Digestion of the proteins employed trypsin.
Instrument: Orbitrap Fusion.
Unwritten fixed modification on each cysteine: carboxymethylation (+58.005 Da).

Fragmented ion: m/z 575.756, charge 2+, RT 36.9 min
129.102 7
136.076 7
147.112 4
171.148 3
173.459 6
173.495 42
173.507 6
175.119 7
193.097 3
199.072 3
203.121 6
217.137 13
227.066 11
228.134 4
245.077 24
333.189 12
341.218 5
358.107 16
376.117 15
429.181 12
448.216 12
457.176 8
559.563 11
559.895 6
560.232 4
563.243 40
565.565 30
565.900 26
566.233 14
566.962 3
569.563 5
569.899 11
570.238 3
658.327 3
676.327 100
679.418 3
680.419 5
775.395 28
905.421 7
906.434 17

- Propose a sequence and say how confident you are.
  {"EDMVLDDSAR": 0.99}

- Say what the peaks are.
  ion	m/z
y1	175.119
b2-H2O	227.066
b2	245.077
y3	333.189
b3-H2O	358.107
b3	376.117
y4	448.216
b4-H2O	457.176
y5	563.243
y6	676.327
y7	775.395
y8	906.434

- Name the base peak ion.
  The ion observed at m/z 676.327 is y6. It represents the last 6 residues (LDDSAR), charge 1+.